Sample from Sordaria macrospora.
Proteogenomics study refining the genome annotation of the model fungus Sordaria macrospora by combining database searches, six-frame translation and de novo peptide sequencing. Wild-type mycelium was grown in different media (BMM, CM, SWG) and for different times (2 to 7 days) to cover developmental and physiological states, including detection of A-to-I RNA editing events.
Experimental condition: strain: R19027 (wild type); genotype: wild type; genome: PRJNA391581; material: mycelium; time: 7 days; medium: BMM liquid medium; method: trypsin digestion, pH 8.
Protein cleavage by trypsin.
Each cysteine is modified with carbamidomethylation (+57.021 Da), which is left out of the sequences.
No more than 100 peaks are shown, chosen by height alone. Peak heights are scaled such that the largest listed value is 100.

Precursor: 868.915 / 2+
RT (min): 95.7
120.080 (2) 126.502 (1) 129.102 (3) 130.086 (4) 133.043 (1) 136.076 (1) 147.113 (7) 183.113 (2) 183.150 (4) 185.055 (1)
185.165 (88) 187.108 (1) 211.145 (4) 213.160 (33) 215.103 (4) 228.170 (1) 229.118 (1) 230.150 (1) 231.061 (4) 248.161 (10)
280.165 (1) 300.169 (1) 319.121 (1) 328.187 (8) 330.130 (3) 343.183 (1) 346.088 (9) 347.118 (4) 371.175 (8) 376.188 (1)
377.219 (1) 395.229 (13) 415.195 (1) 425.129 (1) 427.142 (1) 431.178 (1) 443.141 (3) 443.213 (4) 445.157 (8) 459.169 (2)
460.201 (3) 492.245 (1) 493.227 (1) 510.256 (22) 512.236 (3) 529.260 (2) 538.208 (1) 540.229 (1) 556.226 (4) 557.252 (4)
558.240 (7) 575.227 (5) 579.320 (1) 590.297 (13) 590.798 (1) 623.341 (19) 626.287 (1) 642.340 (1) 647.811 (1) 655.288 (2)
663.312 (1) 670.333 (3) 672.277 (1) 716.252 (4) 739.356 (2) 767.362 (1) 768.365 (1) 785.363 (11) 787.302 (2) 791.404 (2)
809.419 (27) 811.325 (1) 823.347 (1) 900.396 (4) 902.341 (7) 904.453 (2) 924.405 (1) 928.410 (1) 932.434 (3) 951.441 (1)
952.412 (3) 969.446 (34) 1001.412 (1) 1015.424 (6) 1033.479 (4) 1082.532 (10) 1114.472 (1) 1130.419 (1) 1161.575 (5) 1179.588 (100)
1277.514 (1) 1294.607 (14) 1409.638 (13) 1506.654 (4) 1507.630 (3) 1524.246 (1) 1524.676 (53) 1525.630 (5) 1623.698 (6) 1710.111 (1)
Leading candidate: IVDDDPLCWLDFTK (99%)
PTMs: only the fixed ones; Molecular formula: C79H117N17O25S; Intensity explained: 87%; Bonds covered: 12 of 13; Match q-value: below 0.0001; Organism: Sordaria macrospora; Observed mass: 1735.815 Da; Order not shown by the fragments: I1-V2
Peaks accounted for: y1 147.113; y2 248.161; y3 395.229; y4 510.256; y5 623.341; y6 809.419; y7 969.446; y8 1082.532; y9 1179.588; y9++ 590.297; y10 1294.607; y10++ 647.811; y11 1409.638; y12 1524.676; b2 213.160; b3 328.187; b4 443.213; b5 558.240; b6 655.288; b8 928.410; y1-H2O 129.102; y1-NH3 130.086; y2-H2O 230.150; y3-H2O 377.219; y4-H2O 492.245; y4-NH3 493.227; y6-H2O 791.404; y7-H2O 951.441; y9-H2O 1161.575; y12-H2O 1506.654; y12-NH3 1507.630; b5-H2O 540.229; a2 185.165; internal-PL-CO 183.150; internal-VD-CO 187.108; internal-PL 211.145; internal-VD 215.103; internal-LD 229.118; internal-DD 231.061; internal-WL 300.169; internal-CW-CO 319.121; internal-VDD 330.130; internal-DDD 346.088; internal-CW 347.118; internal-PLC 371.175; internal-LDF 376.188; internal-WLD 415.195; internal-DDDP 443.141; internal-VDDD 445.157; internal-LCW 460.201; internal-PLCW 557.252; internal-CWLD 575.227; internal-PLCWLD 785.363; immonium F 120.080; immonium C(cam) 133.043; y9++ iso1 590.798